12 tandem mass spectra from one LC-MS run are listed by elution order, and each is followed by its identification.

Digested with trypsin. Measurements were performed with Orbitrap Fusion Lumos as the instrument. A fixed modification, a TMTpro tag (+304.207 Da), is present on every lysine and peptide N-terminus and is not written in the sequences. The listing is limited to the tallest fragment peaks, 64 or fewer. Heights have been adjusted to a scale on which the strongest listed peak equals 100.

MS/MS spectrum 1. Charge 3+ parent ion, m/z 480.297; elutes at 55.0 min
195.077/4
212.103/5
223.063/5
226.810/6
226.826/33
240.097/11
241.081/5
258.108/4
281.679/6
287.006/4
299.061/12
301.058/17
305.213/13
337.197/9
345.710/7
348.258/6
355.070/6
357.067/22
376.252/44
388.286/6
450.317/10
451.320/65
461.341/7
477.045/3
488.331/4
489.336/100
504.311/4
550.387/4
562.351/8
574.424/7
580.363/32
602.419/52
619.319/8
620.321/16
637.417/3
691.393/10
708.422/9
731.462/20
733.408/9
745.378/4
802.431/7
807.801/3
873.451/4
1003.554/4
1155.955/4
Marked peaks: y1 (451.320), y2 (580.363), y3 (708.422), b1 (376.252), b2 (489.336), b3 (602.419), b4 (731.462), y2-H2O (562.351), y2-H2O^2 (281.679), y3-NH3 (691.393), y3-H2O^2 (345.710), a1 (348.258), a2 (461.341), a3 (574.424), int(EQ-H2O) (240.097), int(EQ) (258.108), whole tag (305.213)
Rank 1: ALIEQEK (very high)

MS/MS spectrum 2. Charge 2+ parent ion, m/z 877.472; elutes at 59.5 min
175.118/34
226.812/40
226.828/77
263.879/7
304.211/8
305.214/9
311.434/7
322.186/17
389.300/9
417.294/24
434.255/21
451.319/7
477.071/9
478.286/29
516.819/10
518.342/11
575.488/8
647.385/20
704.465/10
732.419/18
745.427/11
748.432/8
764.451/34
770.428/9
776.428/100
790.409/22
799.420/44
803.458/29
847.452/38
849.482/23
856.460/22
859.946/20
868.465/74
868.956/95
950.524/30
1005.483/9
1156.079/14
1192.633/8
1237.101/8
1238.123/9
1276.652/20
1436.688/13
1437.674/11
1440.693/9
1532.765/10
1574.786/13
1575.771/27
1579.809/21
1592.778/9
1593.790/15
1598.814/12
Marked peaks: y1 (175.118), y3 (478.286), y10 (1192.633), b1 (434.255), b4 (732.419), b5 (803.458), b6 (950.524), b9 (1276.652), b11 (1579.809), b11^2 (790.409), y8-NH3 (1005.483), p-H2O^2 (868.465), p-NH3^2 (868.956), whole tag (305.214)
Rank 1: EQGIAFPNDFRR (high)

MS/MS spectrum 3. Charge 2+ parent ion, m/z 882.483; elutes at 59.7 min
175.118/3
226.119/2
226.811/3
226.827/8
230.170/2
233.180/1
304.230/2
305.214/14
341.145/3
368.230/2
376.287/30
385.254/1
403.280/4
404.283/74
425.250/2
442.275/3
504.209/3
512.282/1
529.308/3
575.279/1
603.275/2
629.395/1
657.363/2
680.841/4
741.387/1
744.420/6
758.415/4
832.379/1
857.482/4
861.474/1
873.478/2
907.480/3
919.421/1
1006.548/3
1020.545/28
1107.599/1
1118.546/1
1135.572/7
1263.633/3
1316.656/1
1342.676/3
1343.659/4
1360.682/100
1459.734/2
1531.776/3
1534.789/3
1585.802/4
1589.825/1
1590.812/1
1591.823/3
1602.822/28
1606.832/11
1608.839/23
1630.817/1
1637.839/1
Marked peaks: y1 (175.118), y3 (385.254), y4 (442.275), y5 (529.308), y6 (657.363), y7 (758.415), y8 (857.482), y9 (1020.545), y10 (1135.572), y11 (1263.633), y12 (1360.682), y12^2 (680.841), b1 (404.283), b3 (629.395), b4 (744.420), b5 (907.480), b6 (1006.548), b7 (1107.599), y3-NH3 (368.230), y4-NH3 (425.250), y5-NH3 (512.282), y7-NH3 (741.387), y10-NH3 (1118.546), y12-H2O (1342.676), y12-NH3 (1343.659), b11-NH3 (1459.734), a1 (376.287), p-H2O^2 (873.478), int(PQ) (226.119), int(PQD) (341.145), int(PQDY) (504.209), int(PQDYV) (603.275), whole tag (305.214)
Rank 1: VPQDYVTQSGPLR (very high)

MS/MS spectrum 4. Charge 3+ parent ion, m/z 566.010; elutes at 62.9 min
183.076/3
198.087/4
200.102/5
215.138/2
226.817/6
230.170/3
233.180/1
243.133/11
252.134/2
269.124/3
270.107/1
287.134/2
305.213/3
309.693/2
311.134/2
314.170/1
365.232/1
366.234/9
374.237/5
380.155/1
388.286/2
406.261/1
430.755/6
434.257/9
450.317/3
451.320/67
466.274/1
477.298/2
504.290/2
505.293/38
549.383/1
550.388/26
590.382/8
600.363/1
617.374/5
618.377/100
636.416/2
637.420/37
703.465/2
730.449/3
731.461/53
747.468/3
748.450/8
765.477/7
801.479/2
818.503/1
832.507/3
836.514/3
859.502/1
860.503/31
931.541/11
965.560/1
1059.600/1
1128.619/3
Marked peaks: y1 (451.320), y2 (550.388), y3 (637.420), y4 (765.477), y5 (836.514), y6 (965.560), b1 (434.257), b2 (505.293), b3 (618.377), b4 (731.461), b5 (860.503), b6 (931.541), b7 (1059.600), y4-H2O (747.468), y4-NH3 (748.450), y4-H2O^2 (374.237), y5-H2O (818.503), b3-H2O (600.363), b8-H2O (1128.619), a1 (406.261), a2 (477.298), a3 (590.382), a4 (703.465), a5 (832.507), int(AQ) (200.102), int(LE-CO) (215.138), int(LE) (243.133), int(AQS-H2O) (269.124), int(AQS) (287.134), int(LEA) (314.170), whole tag (305.213)
Rank 1: EAILEAQSVK (very high)

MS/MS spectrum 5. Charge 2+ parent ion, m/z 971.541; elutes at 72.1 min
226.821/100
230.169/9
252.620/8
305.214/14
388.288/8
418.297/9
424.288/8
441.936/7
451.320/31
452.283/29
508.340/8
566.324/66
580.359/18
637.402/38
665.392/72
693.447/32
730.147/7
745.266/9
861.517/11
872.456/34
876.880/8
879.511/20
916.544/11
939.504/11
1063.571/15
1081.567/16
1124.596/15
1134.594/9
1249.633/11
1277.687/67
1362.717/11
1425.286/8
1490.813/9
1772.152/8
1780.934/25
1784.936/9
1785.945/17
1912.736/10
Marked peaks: y1 (451.320), y2 (580.359), y3 (693.447), y5 (879.511), y7 (1081.567), y9 (1277.687), y11 (1490.813), b1 (452.283), b2 (566.324), b3 (665.392), b5 (861.517), b7 (1063.571), b8 (1134.594), b9 (1249.633), b10 (1362.717), a1 (424.288), a3 (637.402), whole tag (305.214)
Rank 1: FNVPVSDADIEK (very high)

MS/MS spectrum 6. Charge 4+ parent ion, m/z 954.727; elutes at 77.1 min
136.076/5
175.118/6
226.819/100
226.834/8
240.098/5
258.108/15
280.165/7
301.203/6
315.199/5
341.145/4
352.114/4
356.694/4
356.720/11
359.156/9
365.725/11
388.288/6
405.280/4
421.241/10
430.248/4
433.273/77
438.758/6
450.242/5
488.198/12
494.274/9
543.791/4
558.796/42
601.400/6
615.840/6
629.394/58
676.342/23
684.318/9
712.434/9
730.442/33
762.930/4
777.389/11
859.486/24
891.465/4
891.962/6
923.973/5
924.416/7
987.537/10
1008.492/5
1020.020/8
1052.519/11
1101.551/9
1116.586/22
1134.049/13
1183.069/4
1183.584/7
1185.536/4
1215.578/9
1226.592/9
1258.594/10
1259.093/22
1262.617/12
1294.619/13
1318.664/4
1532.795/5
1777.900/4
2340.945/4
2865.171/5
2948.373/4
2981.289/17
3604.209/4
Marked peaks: y1 (175.118), y3 (450.242), y5 (676.342), y6 (777.389), y7 (924.416), y9 (1185.536), y17^2 (1258.594), b1 (433.273), b3 (629.394), b4 (730.442), b5 (859.486), b6 (987.537), b7 (1116.586), y17-CH4SO^2 (1226.592), b4-H2O (712.434), b11-H2O (1532.795), a1 (405.280), a3 (601.400), int(TEQ-H2O) (341.145), int(TEQ) (359.156), int(TEQE) (488.198), int(PVTEQE) (684.318), imm. Y (136.076), y17^2+i (1259.093)
Rank 1: QPVTEQEIASYYEQNKNNFM(ox)TPEQFR (very high)

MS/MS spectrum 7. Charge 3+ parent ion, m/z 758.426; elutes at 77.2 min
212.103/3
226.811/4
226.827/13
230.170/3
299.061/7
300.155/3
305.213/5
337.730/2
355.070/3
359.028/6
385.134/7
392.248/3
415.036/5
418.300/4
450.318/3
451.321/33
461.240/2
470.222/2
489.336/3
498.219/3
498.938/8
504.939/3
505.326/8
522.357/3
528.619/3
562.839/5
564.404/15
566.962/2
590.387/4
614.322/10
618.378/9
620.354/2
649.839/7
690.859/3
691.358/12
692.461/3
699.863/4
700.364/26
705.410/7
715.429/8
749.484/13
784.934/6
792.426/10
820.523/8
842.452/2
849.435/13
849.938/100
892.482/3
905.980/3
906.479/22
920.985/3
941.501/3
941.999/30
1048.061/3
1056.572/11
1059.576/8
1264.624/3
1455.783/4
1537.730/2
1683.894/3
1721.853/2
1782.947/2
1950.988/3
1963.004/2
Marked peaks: y1 (451.321), y6^2 (505.326), y7^2 (562.839), y8^2 (620.354), y10 (1455.783), y11^2 (784.934), y12 (1683.894), y12^2 (842.452), y13 (1782.947), y14^2 (941.501), b1 (392.248), b3 (590.387), b4 (705.410), b9 (1264.624), whole tag (305.213)
Rank 1: SVVDLTDDDIAAFRK (very high)

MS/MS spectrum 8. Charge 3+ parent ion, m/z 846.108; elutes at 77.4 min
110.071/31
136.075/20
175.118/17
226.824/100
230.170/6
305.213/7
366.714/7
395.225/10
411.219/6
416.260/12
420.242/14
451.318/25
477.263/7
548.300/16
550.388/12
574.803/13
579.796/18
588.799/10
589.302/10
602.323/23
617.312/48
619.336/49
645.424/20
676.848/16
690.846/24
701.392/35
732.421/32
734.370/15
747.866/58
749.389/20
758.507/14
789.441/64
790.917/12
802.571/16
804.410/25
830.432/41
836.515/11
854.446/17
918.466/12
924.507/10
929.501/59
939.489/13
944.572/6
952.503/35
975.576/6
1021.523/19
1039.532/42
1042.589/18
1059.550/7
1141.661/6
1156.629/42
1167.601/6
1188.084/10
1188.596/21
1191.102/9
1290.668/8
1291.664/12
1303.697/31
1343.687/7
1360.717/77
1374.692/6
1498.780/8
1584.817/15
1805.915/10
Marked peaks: y1 (175.118), y3 (416.260), y5 (602.323), y6 (701.392), y7 (830.432), y8 (929.501), y9 (1042.589), y10 (1156.629), y11 (1303.697), y12 (1360.717), y13^2 (749.389), y14 (1584.817), b1 (420.242), b2 (477.263), b3 (548.300), b4 (619.336), b5 (732.421), b6 (789.441), b7 (952.503), b8 (1039.532), b9^2 (588.799), b10^2 (617.312), b11^2 (690.846), b12^2 (747.866), b13^2 (804.410), b15^2 (918.466), y12-NH3 (1343.687), b8-H2O (1021.523), b9-H2O^2 (579.796), a7 (924.507), imm. H (110.071), imm. Y (136.075), whole tag (305.213), b9^2+i (589.302)
Rank 1: DGAALGYSHGFNIVEVGEQIR (very high)

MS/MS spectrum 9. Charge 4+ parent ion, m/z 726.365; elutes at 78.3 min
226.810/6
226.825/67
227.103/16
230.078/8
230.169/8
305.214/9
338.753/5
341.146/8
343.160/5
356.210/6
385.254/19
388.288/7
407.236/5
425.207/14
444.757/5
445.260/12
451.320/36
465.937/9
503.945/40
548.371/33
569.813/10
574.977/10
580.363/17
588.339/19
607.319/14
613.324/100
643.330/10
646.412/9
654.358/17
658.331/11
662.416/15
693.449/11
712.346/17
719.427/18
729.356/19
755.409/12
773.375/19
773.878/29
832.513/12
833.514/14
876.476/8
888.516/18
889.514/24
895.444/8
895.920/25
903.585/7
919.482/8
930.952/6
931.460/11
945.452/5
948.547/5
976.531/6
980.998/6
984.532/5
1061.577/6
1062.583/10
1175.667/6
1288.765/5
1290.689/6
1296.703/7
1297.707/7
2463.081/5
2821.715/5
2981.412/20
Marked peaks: y3 (385.254), y6 (654.358), b4^2 (356.210), b8^2 (569.813), b9^2 (643.330), b11^2 (729.356), b14^2 (895.920), b15^2 (945.452), whole tag (305.214)
Rank 1: ATPHINAEM(ox)GDFADVVLM(ox)PGDPLR (high)

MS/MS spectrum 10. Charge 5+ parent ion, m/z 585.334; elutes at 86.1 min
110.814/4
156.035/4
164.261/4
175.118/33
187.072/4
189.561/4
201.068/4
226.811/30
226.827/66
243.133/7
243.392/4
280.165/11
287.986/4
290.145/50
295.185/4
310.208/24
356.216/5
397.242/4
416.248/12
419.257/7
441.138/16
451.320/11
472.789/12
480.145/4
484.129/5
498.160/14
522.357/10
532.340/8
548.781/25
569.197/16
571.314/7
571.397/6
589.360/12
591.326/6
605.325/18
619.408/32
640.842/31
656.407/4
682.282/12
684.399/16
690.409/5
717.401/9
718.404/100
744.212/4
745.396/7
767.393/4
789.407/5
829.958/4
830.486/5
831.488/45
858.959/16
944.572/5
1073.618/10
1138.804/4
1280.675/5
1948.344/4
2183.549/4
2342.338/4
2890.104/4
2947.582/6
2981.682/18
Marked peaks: y1 (451.320), y2 (522.357), y3 (619.408), y3^2 (310.208), b2 (571.314), b3 (684.399), b7^2 (548.781), b8^2 (605.325), b9 (1280.675), b9^2 (640.842), b13-H2O^2 (829.958), a3 (656.407), int(PLSV) (397.242)
Rank 1: EHIPEADLAPLSVLEQSGLPAK (high)

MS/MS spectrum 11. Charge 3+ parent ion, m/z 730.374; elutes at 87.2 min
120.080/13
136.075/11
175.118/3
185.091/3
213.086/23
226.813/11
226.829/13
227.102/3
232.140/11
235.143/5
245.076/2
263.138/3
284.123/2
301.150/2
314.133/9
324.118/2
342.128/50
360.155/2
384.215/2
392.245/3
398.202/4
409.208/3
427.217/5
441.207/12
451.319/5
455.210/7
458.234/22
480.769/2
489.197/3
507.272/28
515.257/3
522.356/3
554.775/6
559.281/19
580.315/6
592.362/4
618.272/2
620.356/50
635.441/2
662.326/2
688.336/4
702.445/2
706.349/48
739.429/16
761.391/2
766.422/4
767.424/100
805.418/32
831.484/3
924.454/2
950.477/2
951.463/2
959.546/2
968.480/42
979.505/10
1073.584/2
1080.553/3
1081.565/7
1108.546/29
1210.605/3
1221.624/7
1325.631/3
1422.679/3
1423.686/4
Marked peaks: y1 (175.118), y2 (232.140), y4 (458.234), y5 (559.281), y6 (706.349), y7 (805.418), y8 (968.480), y9 (1081.565), y10 (1210.605), y11 (1325.631), y12 (1422.679), b1 (392.245), b2 (507.272), b3 (620.356), b4 (767.424), b6 (979.505), b7 (1108.546), b8 (1221.624), y4-NH3 (441.207), y6-H2O (688.336), y8-H2O (950.477), y8-NH3 (951.463), a3 (592.362), a4 (739.429), a7 (1080.553), int(PD-CO) (185.091), int(PD) (213.086), int(PE) (227.102), int(YV-CO) (235.143), int(DE) (245.076), int(YV) (263.138), int(PEG) (284.123), int(PDE-H2O) (324.118), int(PDE) (342.128), int(FPD) (360.155), int(PDEI) (455.210), int(FPDE) (489.197), int(PDEIY) (618.272), imm. F (120.080), imm. Y (136.075), y12+i (1423.686)
Rank 1: SDLFPDEIYVFTPEGR (very high)

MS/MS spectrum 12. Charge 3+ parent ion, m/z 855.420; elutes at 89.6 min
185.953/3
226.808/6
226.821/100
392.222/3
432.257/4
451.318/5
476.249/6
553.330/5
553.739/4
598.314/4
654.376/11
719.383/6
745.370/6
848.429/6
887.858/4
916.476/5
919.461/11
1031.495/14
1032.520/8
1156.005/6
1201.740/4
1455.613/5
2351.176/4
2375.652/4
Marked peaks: y4 (432.257), y6 (719.383), y7 (848.429), y8 (919.461), b2 (553.330), b3 (654.376), b5 (916.476), b6 (1031.495)
Rank 1: FTTFDDVDDATIAEWTGLSR (high)